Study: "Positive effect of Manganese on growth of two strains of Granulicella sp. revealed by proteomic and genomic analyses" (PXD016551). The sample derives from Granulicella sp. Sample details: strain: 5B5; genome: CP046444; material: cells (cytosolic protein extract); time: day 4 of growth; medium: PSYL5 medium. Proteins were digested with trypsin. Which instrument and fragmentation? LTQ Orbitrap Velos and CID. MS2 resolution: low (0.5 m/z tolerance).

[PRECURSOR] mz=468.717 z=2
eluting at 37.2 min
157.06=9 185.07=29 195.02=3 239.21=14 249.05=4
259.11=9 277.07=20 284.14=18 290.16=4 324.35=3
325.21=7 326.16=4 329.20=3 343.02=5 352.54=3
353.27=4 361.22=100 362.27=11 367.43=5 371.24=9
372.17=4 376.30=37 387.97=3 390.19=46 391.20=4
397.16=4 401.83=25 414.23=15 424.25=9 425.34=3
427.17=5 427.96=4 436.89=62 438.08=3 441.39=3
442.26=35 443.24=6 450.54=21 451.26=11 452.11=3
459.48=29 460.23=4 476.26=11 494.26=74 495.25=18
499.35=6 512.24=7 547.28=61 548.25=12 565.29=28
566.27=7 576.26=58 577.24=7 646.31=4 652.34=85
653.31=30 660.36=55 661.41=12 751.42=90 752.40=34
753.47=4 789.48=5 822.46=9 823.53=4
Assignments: 361.22 is y2, 547.28 is y4, 576.26 is b5, 660.36 is y5, 390.19 is b3, 277.07 is b2, 548.25 is y4 isotope, 661.41 is y5 isotope, 476.26 is y3, 259.11 is b2-H2O, 157.06 is y1-H2O, 577.24 is b5 isotope, 789.48 is y6, 249.05 is a2, 391.20 is b3 isotope
Assignment: M[Oxidation]EIADWR
Match probability: 0.99
Also possible: n/a
Monoisotopic mass: 935.4171 Da; Bond coverage: 5 of 6; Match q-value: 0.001; Source protein: chorismate mutase (GRAN_1620, A0A4Q0T6N1)